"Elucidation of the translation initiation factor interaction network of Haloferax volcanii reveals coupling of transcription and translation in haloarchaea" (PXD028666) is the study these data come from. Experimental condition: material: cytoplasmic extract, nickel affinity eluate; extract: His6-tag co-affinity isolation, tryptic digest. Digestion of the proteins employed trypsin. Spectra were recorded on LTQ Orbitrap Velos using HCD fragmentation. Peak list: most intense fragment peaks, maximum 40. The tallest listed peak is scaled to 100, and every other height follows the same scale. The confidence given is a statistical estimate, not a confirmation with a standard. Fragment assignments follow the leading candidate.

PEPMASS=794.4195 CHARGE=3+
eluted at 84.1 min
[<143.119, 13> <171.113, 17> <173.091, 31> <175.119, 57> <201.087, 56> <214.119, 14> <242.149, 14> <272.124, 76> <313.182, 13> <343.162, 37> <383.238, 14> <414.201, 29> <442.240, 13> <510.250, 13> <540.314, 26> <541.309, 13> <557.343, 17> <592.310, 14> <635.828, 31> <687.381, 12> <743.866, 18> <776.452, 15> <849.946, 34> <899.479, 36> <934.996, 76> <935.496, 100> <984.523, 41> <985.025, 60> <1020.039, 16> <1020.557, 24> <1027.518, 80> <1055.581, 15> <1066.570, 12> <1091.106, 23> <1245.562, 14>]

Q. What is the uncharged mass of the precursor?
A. The value is 2380.237 Da, the product of (m/z − 1.00728) and 3.

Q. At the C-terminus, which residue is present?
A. R, that is, arginine.

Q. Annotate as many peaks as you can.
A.
y1 +R: 175.12
y7: 687.38
y11: 1027.52
y12++ +R: 592.31
y13++ +S: 635.83
y15++ +SE: 743.87
y17++ +LV: 849.95
y18++ +V: 899.48
y19++ +A: 935.00
y20++ +V: 984.52
y21++ +A: 1020.04
y22++ +A: 1055.58
y23++ +A: 1091.11
b2 +AE: 201.09
b3 +A: 272.12
b4 +A: 343.16
b5 +A: 414.20
a2: 173.09
internal AV-CO: 143.12
internal AV: 171.11
internal AAA: 214.12
internal AAV: 242.15
y19++ isotope: 935.50
y20++ isotope: 985.03

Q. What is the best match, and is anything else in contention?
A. AEAAAVAVLVSESRPGGEGVGVAER [0.99]

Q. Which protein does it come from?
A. NUDIX domain-containing protein (JK351_12485, A0A8T5C3S2), residues 253 to 277 (not unique: other genes encoding it, 3).